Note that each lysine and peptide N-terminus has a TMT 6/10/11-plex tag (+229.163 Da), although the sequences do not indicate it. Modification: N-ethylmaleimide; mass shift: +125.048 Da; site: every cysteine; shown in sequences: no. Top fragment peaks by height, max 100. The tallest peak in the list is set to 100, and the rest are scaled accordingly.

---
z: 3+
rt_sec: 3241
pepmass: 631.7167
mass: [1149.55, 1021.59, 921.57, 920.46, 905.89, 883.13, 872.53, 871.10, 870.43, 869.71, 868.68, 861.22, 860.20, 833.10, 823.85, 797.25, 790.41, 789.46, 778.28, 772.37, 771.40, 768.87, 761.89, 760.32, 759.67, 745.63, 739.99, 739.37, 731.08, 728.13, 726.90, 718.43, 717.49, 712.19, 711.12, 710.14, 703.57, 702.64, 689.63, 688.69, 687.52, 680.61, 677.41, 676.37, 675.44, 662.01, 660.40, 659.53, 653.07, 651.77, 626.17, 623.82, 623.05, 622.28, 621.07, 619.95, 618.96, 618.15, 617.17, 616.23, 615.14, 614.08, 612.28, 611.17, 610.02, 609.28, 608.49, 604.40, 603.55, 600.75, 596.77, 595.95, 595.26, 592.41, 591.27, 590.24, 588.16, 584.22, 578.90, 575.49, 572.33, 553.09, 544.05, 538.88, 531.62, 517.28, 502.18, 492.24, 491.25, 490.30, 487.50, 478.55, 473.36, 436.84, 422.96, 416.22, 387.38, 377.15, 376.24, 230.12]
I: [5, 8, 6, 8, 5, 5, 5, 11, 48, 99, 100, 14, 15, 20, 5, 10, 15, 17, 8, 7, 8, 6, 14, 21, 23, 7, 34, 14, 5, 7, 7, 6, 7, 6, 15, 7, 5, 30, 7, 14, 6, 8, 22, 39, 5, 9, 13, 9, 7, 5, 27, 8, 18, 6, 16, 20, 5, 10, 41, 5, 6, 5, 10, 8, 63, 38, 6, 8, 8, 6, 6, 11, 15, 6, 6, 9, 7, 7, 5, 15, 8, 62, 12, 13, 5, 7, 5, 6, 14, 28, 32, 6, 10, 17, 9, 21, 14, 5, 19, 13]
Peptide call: ADKVTMLWNK, probability 0.99
Mods: only the fixed ones | Elemental formula: C78[13C]12H148N17[15N]3O21S | Calculated mass: 1892.1162 Da | Share of listed intensity explained: 28% | Bonds covered: 9 of 9 | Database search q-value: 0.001 | Species: Mus musculus | Residues the ladder does not order: none
Fragment matches: 376.24 (y1), 490.30 (y2), 676.37 (y3), 789.46 (y4), 920.46 (y5), 1021.59 (y6), 739.37 (y8(2+)), 797.25 (y9(2+)), 416.22 (b2), 387.38 (b3(2+)), 872.53 (b4), 436.84 (b4(2+)), 487.50 (b5(2+)), 553.09 (b6(2+)), 609.28 (b7(2+)), 702.64 (b8(2+)), 759.67 (b9(2+)), 377.15 (y1 isotope), 677.41 (y3 isotope)

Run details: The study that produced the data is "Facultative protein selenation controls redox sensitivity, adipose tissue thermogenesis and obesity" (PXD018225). Sampled organism(s): Mus musculus. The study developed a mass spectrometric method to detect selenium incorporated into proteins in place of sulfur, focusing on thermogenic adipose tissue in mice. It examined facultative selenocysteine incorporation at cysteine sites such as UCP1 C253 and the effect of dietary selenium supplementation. The proteins had been digested by trypsin. Instrument: LTQ Orbitrap Velos (fragmentation by CID). The fragment scans are low resolution (about ±0.5 m/z).